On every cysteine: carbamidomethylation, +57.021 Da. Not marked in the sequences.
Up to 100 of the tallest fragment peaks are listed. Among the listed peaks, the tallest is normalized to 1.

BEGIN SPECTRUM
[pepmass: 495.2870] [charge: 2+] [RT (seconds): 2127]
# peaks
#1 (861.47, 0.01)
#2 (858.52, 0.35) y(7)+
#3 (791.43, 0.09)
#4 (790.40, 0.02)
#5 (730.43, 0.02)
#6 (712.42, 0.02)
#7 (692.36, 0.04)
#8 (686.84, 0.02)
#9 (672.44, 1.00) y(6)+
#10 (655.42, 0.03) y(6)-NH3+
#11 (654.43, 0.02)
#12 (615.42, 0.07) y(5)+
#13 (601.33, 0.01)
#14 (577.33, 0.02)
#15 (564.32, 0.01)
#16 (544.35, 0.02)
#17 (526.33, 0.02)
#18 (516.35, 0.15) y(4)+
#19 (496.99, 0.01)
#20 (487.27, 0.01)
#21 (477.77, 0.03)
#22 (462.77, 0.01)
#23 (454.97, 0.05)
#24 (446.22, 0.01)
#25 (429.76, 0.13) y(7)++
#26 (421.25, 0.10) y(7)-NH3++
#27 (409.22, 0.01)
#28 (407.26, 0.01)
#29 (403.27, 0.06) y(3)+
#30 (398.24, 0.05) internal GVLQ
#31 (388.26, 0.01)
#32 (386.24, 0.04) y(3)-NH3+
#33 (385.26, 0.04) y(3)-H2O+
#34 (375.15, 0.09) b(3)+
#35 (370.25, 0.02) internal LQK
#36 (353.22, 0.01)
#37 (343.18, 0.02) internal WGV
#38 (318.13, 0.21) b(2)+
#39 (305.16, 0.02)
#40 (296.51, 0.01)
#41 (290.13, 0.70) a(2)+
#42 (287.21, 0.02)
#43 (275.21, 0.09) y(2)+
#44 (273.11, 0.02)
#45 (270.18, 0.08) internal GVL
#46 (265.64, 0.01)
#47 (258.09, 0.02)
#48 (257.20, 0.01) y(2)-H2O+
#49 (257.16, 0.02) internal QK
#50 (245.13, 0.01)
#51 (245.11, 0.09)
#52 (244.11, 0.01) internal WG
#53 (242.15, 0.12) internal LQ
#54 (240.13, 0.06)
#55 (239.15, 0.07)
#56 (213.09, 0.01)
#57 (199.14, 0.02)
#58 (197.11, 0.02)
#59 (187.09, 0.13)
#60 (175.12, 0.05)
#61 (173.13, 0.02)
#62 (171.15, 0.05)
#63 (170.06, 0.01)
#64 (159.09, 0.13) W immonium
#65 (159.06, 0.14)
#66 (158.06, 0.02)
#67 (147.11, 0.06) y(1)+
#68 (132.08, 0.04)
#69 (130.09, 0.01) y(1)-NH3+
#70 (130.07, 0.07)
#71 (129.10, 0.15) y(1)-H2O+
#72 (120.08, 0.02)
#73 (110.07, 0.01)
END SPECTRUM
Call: MWGVLQKK (confidence 0.99)
Mods: none
Calculated mass: 988.5528 Da
Share of listed intensity explained: 72%
Backbone bonds with an ion: 7 of 7
From protein: Zinc finger protein Pegasus (IKZF5, Q9H5V7)
Taxon: Homo sapiens
Neutral mass: 988.559 Da
Order not fixed by the main ion series: none

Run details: Sample source (organism): Homo sapiens. Proteins were digested with trypsin. Method used for fragmentation: HCD.